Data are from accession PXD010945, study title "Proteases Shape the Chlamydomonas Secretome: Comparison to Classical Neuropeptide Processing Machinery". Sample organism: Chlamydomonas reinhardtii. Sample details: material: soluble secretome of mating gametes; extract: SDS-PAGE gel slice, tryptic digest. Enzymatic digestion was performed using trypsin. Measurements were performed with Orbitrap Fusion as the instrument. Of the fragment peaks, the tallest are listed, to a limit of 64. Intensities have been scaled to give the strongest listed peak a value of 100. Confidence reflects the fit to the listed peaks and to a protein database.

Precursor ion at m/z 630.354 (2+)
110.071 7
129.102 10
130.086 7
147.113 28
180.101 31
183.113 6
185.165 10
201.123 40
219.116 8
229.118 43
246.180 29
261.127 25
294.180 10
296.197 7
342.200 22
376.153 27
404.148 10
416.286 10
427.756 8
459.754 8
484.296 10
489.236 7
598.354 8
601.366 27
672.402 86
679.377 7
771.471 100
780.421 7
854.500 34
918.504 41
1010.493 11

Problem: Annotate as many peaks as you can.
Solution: 771.471 = y8 | 672.402 = y7 | 229.118 = b2 | 918.504 = y9 | 201.123 = a2 | 246.180 = y2 | 147.113 = y1 | 601.366 = y6 | 376.153 = internal DIM(+15.99) | 261.127 = internal IM(+15.99) | 342.200 = b3 | 129.102 = y1-H2O | 416.286 = y4 | 427.756 = y9-CH4SO 2+ | 459.754 = y9 2+ | 598.354 = parent-CH4SO 2+ | 780.421 = b8-CH4SO | 489.236 = b4 | 130.086 = y1-NH3

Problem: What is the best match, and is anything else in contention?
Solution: LDIM(+15.99)VANAGIVK, probability 99%

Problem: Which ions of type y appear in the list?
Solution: y1, y2, y4, y6, y7, y8 and y9.

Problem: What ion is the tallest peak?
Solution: m/z 771.471 is due to y8, that is, the last 8 residues (VANAGIVK), charge 1+.

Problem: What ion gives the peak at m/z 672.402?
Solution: The ion at m/z 672.402 is y7, corresponding to the last 7 residues (ANAGIVK), charge 1+.

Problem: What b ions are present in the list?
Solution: b2, b3 and b4.